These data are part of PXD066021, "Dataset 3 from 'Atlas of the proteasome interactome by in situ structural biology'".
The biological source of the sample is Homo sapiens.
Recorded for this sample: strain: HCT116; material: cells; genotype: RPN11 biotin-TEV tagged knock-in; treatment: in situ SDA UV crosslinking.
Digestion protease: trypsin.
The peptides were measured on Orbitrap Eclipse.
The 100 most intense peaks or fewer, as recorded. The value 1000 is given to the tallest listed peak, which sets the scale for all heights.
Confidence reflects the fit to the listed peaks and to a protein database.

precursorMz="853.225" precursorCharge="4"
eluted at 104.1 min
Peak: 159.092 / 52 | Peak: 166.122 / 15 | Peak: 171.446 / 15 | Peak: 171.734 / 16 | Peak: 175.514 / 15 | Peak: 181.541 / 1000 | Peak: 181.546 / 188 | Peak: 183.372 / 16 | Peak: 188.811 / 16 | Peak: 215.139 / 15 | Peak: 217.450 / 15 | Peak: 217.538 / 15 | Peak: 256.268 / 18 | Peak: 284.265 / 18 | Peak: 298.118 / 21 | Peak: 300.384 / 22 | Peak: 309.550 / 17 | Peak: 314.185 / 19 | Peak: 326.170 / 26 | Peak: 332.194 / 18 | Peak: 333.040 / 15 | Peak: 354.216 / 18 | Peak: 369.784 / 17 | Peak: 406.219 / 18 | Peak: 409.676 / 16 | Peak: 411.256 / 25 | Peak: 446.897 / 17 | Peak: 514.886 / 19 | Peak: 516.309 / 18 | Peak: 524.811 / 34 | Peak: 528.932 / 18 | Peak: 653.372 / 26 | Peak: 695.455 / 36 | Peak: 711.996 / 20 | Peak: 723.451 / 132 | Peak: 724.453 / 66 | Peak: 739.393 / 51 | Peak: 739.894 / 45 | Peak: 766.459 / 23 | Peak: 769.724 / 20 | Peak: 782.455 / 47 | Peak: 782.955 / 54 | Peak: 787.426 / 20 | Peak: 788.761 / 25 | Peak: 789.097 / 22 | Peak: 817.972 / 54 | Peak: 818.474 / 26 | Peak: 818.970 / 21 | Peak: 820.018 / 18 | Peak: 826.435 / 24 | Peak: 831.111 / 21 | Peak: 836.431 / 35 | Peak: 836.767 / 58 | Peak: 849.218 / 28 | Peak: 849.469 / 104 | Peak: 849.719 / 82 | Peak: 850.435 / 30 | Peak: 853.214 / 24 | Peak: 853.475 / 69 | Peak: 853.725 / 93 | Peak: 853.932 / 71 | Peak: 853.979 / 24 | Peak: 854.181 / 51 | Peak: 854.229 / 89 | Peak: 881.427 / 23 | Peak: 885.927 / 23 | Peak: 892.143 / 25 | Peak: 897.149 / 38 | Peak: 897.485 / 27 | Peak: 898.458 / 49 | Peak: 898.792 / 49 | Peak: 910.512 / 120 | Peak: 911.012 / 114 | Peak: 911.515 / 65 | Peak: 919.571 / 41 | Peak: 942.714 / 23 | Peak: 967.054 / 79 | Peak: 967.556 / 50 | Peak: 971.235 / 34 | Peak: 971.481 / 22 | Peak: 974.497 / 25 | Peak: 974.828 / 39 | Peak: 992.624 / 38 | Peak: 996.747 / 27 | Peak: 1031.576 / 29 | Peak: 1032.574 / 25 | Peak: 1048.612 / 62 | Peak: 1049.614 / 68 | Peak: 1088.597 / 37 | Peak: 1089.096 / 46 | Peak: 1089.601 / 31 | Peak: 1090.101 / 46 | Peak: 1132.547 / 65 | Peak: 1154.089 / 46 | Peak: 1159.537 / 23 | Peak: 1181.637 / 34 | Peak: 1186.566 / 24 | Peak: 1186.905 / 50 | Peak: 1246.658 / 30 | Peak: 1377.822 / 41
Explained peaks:
y3+	332.194
y5+	516.309
y6+	653.372
y7+	766.459
y9+	992.624
y13+	1377.822
y14++	782.455
y15++	817.972
y17++	910.512
y18++	967.054
y19++	1031.576
y20++	1088.597
y21++	1181.637
y22+++	831.111
b7+	723.451
b9+	919.571
b10+	1048.612
b10++	524.811
b13++	739.393
y3-H2O+	314.185
b14-NH3++	787.426
a7+	695.455
int(PVE)	326.170
Imm-W	159.092
b7+ isotope	724.453
b13++ isotope	739.894
y14++ isotope	782.955
y15++ isotope	818.474
y15++ 2nd isotope	818.970
y17++ isotope	911.012
y17++ 2nd isotope	911.515
y18++ isotope	967.556
b10+ isotope	1049.614
y20++ isotope	1089.096
y20++ 2nd isotope	1089.601
y20++ 3rd isotope	1090.101
First choice: LGRLPSVPVEWNEINAAWGQTVLLLHALANK
Confidence in the match: 0.99
Modified residues: none | Formula: C157H249N43O42 | Bond coverage: 15 of 30 | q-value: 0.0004 | Protein: Beclin-1 (BECN1, Q14457) | Location: 290-320 | Protein's organism: Homo sapiens